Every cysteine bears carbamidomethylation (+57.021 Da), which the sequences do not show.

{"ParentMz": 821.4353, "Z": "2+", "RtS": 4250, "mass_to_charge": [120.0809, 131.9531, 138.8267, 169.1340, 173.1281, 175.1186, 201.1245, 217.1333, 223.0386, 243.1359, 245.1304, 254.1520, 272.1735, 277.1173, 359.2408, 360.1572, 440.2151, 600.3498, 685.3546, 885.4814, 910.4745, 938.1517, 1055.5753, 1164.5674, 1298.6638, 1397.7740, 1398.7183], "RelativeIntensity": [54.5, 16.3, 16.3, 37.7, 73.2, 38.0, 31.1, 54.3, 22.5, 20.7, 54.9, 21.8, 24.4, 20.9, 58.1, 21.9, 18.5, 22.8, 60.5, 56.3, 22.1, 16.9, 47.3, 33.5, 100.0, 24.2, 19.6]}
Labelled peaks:
175.1186	y1 +R
359.2408	y3 +AI
685.3546	y6 +PND
885.4814	y8 +SL
1055.5753	y10 +GI
1298.6638	y13 +GGE
245.1304	b2 +FP
217.1333	a2
173.1281	internal IS-CO
201.1245	internal IS
440.2151	internal LPND
120.0809	imm(F)
Proposed peptide: FPVGGEGISLPNDAIR
ID confidence: good
Modified residues: none
Share of listed intensity explained: 65%
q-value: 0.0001
Protein match: Riboflavin biosynthesis protein RibD (ribD, A0A0H2ZLX4)
Protein positions: 325-340
Protein's organism: Streptococcus pneumoniae

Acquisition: The study's record names Streptococcus pneumoniae TIGR4 and Streptococcus pneumoniae D39. For digestion, trypsin was used. Acquisition was done on Q Exactive HF.